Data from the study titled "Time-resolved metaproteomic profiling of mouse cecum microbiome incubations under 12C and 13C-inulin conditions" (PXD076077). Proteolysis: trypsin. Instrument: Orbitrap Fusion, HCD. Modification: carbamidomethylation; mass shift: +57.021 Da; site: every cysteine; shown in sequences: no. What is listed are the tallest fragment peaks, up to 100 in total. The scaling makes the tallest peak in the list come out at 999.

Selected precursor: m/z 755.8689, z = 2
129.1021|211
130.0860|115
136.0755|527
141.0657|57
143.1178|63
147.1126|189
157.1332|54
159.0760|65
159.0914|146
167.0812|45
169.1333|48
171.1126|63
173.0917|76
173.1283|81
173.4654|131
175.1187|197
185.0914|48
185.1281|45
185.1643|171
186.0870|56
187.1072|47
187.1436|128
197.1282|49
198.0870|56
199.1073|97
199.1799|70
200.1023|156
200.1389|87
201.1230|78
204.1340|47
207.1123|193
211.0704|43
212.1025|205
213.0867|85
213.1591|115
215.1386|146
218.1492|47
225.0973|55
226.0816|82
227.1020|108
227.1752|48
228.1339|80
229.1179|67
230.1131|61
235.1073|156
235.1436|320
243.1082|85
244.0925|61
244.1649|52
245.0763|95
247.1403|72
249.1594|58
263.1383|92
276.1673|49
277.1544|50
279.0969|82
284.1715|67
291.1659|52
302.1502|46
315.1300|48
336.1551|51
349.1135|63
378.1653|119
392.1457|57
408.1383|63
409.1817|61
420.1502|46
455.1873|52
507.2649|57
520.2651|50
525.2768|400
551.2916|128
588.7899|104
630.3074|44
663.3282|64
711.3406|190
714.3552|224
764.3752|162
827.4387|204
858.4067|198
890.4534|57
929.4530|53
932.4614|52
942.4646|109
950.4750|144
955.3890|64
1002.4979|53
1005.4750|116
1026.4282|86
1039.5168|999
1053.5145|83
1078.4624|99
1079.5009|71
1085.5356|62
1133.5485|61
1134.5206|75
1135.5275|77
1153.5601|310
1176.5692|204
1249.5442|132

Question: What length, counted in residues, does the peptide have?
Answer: Length: 13 residues.

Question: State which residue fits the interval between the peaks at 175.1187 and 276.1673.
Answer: Difference 101.0486, in line with threonine (T) (residue mass 101.0477).

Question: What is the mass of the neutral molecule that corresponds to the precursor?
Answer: 1509.723 Da, where the mass equals 2 times (m/z − 1.00728).

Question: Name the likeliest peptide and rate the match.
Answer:
1) GTAQNPDIYFQTR: 99%

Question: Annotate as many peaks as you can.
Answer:
| m/z | ion |
|---|---|
| 136.08 | Y immonium |
| 141.07 | b2-18 |
| 159.08 | b2 |
| 175.12 | y1 |
| 212.10 | b3-18 |
| 230.11 | b3 |
| 276.17 | y2 |
| 455.19 | b5-17 |
| 520.27 | y8^2 |
| 551.29 | y4 |
| 714.36 | y5 |
| 827.44 | y6 |
| 942.46 | y7 |
| 1039.52 | y8 |
| 1153.56 | y9 |

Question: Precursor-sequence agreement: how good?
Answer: Using the theoretical m/z of 755.8679, one obtains an error of +1.4 ppm.

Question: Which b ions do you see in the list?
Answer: b2 and b3.

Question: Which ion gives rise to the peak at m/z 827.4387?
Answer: That peak, m/z 827.4387, is y6: the last 6 residues (IYFQTR), charge 1+.

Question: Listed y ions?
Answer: y1, y2, y4, y5, y6, y7, y8 and y9.